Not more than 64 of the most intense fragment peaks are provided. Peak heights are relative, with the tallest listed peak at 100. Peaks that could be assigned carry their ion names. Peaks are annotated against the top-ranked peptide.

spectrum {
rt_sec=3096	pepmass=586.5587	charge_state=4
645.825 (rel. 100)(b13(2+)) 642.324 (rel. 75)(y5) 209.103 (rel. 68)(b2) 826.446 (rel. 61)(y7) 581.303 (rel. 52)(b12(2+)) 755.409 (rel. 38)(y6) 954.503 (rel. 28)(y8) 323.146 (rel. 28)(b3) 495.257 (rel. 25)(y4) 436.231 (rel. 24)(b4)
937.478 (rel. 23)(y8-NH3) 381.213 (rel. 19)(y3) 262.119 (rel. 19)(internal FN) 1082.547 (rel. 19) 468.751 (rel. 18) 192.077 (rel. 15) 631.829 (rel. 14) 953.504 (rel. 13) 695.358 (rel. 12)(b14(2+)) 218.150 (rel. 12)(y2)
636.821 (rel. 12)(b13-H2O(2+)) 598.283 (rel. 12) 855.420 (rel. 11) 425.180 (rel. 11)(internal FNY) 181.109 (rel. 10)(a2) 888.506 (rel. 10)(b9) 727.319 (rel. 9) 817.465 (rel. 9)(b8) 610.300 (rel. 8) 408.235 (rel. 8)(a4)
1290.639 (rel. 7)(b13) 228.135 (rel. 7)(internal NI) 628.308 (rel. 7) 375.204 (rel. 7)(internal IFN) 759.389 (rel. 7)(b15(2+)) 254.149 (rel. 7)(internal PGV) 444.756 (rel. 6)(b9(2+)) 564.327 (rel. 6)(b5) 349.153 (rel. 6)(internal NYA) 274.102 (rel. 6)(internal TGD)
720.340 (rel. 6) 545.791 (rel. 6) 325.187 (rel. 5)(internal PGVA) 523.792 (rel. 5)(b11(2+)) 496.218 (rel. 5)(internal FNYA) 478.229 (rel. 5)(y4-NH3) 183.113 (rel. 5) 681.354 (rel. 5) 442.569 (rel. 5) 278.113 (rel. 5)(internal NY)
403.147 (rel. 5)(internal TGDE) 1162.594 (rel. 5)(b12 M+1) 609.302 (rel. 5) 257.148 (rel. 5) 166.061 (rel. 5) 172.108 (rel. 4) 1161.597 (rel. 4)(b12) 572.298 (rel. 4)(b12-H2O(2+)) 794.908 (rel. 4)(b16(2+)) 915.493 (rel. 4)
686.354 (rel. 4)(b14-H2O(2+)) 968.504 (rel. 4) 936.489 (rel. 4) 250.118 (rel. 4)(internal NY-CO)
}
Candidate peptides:
- AHNIKPGVATGDEVQAIFNYAK: near certain, 99%
Molecular formula: C105H163N29O32
Monoisotopic mass: 2342.2019 Da
Share of listed intensity explained: 81%
Backbone bonds with an ion: 16 of 21
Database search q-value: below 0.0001
Precursor neutral mass: 2342.206 Da
Stretches of unproven order: A1-H2, P6-V8, T10-G11, A21-K22

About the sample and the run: This sample is of Maribacter sp. MAR_2009_72 origin. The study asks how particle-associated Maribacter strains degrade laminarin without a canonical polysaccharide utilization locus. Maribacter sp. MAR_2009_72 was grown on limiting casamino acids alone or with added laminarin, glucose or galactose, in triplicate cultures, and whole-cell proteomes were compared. Sample conditions: strain: MAR_2009_72 (DSM 29384); material: cells; medium: HaHa_100V with 0.3 g/L casamino acids; treatment: galactose; dose: 2 g/L; time: harvest at OD600 0.25. The protease here was trypsin. Which instrument and fragmentation? Q Exactive HF and HCD.